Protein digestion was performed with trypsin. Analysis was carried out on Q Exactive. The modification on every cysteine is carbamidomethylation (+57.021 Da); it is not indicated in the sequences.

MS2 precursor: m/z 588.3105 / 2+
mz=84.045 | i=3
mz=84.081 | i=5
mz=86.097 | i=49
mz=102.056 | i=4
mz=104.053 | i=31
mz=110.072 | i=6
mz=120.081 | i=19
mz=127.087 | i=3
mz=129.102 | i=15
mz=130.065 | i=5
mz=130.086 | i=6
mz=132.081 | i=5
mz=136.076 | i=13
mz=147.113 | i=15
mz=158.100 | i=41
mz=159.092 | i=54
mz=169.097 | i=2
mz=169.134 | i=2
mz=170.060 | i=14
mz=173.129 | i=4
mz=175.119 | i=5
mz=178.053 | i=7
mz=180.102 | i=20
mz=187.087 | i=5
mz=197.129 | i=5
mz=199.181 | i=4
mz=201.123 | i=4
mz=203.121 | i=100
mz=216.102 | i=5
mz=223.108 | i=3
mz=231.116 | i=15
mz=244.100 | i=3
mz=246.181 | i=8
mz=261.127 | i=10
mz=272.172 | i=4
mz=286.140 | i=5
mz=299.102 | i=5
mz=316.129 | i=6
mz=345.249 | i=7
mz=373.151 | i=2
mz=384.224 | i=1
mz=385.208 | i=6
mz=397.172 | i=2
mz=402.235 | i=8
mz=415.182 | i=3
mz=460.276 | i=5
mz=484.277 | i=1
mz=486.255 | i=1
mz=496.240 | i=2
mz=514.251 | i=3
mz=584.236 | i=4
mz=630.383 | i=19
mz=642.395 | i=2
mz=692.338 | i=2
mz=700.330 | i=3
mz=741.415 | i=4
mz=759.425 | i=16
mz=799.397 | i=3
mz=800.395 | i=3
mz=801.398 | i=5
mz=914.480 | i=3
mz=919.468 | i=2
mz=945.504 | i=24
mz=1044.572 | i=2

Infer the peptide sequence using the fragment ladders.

The precursor sits at m/z 588.3105 with charge 2+, so the neutral mass is 1174.606 Da.

y-ion ladder, read starting at the C-terminus, from H2O plus a proton (19.018):
y1 147.113: +128.095 = K
y2 246.181: +99.068 = V
y3 345.249: +99.068 = V
y4 460.276: +115.027 = D
y6 630.383: +170.107 = perhaps A + V, or G + L/I (order unknown)
y7 759.425: +129.042 = E
y8 945.504: +186.079 = W
y9 1044.572: +99.068 = V
Gap between the last y ion and the whole peptide (MH+): 131.04 = M

Combined: MVWE[gap 170.107]DVVK. These steps give only the mass of each gap.

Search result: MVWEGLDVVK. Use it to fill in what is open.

Gap 170.107 -> GL (170.106)
Total: 1174.606 Da calculated, 1174.606 Da from the precursor.

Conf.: almost certain
Ions assigned:
147.113  y1
246.181  y2
345.249  y3
460.276  y4
630.383  y6
759.425  y7
945.504  y8
1044.572  y9
231.116  b2
129.102  y1-H2O
130.086  y1-NH3
741.415  y7-H2O
203.121  a2
286.140  int. GLD
316.129  int. WE
373.151  int. WEG
385.208  int. GLDV
415.182  int. EGLD
84.045  imm(E-H2O)
84.081  imm(K-NH3)
86.097  imm(L/I)
102.056  imm(E)
104.053  imm(M)
159.092  imm(W)